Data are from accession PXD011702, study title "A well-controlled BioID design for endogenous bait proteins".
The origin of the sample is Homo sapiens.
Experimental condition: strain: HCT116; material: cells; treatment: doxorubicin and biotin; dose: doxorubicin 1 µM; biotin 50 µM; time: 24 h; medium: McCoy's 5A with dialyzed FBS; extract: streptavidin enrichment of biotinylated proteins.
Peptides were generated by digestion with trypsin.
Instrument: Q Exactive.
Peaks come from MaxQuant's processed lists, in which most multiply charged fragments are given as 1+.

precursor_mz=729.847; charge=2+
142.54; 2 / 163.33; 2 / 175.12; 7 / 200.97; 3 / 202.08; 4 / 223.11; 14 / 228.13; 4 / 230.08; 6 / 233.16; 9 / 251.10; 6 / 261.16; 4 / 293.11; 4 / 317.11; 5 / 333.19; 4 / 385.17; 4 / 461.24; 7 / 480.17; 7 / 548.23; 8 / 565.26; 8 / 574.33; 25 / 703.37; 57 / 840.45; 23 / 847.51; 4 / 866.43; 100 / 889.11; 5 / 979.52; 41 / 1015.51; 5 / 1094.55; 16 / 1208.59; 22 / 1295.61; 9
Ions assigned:
175.12,y1 +R
333.19,y3 +AS
461.24,y4 +Q
574.33,y5 +L
703.37,y6 +E
866.43,y7 +Y
979.52,y8 +L
1094.55,y9 +D
1208.59,y10 +N
1295.61,y11 +S
251.10,b2 +YS
480.17,b4 +ND
223.11,a2
202.08,internal SN
230.08,internal ND
317.11,internal SND
Call: YSNDLYELQASR [high]
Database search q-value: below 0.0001
Protein's organism: Homo sapiens
Residues whose order the peaks leave open: A10-S11